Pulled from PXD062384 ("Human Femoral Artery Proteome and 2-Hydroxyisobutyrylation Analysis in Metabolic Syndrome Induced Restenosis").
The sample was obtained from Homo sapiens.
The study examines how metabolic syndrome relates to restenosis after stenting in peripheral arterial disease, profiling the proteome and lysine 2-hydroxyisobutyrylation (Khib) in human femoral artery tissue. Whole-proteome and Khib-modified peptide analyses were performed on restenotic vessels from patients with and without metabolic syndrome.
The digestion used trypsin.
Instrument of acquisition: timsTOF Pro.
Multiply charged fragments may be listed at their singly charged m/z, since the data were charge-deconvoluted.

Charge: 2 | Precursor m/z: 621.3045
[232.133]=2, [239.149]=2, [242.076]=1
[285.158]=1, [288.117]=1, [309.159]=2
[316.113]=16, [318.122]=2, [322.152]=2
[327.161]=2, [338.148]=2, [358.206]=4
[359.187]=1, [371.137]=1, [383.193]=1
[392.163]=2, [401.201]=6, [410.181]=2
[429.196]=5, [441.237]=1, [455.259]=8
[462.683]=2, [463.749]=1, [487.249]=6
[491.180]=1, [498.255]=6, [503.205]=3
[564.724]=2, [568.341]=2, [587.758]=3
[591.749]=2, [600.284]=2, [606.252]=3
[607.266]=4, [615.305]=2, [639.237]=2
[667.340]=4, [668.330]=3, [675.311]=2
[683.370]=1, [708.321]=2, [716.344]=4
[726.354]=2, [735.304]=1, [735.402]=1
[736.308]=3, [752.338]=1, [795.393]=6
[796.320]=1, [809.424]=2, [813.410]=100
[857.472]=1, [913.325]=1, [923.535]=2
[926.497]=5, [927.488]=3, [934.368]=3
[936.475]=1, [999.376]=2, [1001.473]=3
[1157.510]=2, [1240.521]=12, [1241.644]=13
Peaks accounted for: 487.249 y4; 615.305 y5 +Q; 813.410 y7 +PT; 926.497 y8 +I; 463.749 y8++; 316.113 b3 +GEE; 429.196 b4 +I; 795.393 y7-H2O; 288.117 a3; 401.201 a4; 358.206 internal TQK; 455.259 internal PTQK; 667.340 internal PTQKPD
Putative peptide: GEEIPTQKPDQ (confidence 99%)
PTMs: none | Calculated mass: 1240.5935 Da | Intensity explained: 57% | Backbone bonds with an ion: 4 of 10 | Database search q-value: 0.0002 | Protein match: cGMP-inhibited 3',5'-cyclic phosphodiesterase 3A (PDE3A, Q14432) | Location: 1131-1141 | Taxon: Homo sapiens | Observed mass: 1240.594 Da